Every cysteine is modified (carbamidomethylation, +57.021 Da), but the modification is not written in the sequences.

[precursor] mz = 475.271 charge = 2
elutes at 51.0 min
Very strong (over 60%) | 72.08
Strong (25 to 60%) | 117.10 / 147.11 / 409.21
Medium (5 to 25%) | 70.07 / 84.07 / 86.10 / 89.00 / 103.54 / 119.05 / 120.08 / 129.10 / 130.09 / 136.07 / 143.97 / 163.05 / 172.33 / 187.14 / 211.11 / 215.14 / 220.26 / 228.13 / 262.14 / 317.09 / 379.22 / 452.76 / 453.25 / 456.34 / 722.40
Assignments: 72.08 = Imm-V, 86.10 = Imm-L/I, 120.08 = Imm-F, 129.10 = y1-H2O, 130.09 = y1-NH3, 147.11 = y1, 187.14 = internal-TL-CO, 211.11 = b2-NH3, 215.14 = internal-TL, 228.13 = b2, 262.14 = y2, 409.21 = y3, 722.40 = y6
Peptide: VQTLVFDK [65%]; alternatively VQTIVFDK [25%]
Mass alone cannot separate the I and L versions.
Precursor neutral mass: 948.527 Da

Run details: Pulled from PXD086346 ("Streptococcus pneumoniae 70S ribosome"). The biological material was derived from Streptococcus pneumoniae TIGR4. The sample: strain: TIGR4; material: purified 70S ribosome; genotype: wild type; extract: in-gel trypsin digest, three gel slices. Proteins were cut into peptides with trypsin. Instrument | Q Exactive HF.